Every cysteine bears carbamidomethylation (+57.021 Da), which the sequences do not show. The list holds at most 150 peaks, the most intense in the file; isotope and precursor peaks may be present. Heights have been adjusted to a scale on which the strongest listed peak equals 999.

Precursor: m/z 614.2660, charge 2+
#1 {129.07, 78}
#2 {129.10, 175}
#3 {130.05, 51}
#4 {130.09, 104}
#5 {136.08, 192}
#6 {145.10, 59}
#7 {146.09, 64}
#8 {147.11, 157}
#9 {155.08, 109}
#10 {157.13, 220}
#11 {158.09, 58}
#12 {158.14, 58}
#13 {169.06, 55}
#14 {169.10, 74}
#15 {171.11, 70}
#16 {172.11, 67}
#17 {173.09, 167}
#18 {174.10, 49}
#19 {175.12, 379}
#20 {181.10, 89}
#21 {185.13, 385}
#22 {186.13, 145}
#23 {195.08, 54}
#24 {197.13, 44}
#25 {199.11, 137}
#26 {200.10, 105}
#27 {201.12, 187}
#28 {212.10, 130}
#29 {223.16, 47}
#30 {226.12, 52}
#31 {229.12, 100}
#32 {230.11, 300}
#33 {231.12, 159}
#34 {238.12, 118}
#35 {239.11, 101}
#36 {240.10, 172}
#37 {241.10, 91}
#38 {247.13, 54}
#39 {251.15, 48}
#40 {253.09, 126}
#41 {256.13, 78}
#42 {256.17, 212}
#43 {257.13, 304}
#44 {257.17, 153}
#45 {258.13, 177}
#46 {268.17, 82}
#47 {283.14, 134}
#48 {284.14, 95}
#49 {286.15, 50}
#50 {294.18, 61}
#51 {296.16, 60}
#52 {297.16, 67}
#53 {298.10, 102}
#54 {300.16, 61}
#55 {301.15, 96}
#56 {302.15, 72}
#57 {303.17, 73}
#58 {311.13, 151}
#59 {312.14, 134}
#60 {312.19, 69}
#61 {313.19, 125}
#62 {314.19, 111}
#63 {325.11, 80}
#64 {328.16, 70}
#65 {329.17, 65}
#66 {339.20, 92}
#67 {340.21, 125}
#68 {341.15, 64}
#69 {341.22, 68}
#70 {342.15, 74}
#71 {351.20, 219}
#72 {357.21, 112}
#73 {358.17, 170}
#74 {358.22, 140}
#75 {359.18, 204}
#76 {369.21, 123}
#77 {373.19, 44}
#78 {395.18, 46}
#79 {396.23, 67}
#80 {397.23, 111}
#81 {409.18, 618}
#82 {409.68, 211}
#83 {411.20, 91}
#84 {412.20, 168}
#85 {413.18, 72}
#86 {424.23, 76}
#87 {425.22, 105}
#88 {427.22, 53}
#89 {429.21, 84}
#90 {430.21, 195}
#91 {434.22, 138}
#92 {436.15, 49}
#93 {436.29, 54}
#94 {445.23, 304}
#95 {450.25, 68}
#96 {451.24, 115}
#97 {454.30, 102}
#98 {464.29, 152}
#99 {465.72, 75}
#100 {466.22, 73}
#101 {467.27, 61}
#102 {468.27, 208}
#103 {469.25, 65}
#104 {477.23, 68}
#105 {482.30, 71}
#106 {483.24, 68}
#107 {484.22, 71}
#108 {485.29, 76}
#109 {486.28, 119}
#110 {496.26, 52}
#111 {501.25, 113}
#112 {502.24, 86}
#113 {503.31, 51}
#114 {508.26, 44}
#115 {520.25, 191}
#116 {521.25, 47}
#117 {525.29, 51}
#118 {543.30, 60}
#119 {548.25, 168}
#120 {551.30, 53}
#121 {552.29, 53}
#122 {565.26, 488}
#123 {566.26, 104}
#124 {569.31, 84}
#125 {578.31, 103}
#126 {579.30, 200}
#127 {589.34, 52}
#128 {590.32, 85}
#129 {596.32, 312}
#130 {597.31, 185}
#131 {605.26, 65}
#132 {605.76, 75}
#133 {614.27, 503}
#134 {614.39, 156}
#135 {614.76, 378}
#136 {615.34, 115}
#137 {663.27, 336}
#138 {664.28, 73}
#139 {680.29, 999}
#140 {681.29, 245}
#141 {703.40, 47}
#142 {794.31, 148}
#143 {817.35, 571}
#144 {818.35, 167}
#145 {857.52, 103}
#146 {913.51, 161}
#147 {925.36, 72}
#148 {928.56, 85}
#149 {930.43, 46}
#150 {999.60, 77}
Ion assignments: y1-17 = 158.09, b2 = 169.06, y1 = 175.12, y2-17 = 286.15, b3 = 298.10, int(GEL) = 300.16, y2 = 303.17, y6^2 = 409.18, y6^2 13C = 409.68, y3 = 434.22, y7^2 = 465.72, a5 = 520.25, a5 13C = 521.25, b5 = 548.25, y4 = 565.26, y4 13C = 566.26, parent-18^2 = 605.26, parent-17^2 = 605.76, parent^2 = 614.27, b6 = 663.27, b6 13C = 664.28, y5 = 680.29, y5 13C = 681.29, b7 = 794.31, y6 = 817.35, y6 13C = 818.35, b8 = 925.36, y7 = 930.43
Match: [-17.0265]-QGELHDMMQR
Reliability: 0.99
Other candidates: none in contention
Theoretical neutral mass: 1226.5172 Da
Backbone bonds with an ion: 8 of 9
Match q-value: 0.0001
Measured neutral mass: 1226.517 Da
Residues the ladder does not order: Q1-G2

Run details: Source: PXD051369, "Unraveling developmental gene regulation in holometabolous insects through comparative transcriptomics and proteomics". Taxonomy: Bombyx mori. Conditions of this sample: material: whole animal; time: egg, freshly laid (white); stage: egg. The protease used was trypsin. Mass spectrometer: Orbitrap Exploris 480. Fragmentation method: HCD.